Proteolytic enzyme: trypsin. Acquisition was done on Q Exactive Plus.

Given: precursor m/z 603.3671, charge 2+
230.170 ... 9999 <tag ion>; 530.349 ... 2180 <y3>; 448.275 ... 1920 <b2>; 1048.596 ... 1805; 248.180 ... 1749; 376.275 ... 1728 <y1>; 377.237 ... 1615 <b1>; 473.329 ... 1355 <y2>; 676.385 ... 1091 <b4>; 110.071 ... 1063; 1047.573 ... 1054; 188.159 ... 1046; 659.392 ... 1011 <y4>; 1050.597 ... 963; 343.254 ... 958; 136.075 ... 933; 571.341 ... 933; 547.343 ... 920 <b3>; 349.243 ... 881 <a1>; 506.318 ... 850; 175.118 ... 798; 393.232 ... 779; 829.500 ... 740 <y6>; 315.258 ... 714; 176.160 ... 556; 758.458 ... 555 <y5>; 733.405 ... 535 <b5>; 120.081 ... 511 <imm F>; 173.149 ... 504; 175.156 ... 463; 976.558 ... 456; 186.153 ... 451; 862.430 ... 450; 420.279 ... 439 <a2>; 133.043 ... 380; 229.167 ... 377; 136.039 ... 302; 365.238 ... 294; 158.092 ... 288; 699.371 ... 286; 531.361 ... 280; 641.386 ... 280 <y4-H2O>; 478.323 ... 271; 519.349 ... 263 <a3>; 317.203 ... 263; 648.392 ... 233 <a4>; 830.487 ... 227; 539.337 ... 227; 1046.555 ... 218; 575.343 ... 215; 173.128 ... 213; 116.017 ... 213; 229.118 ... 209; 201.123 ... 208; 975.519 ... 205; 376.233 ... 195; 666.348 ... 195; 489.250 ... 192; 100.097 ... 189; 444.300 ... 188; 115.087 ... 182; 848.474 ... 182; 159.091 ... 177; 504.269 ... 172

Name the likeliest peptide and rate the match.
1. (tmt)-FAVEGPK(tmt), probability 0.99

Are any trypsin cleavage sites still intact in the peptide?
No site was missed.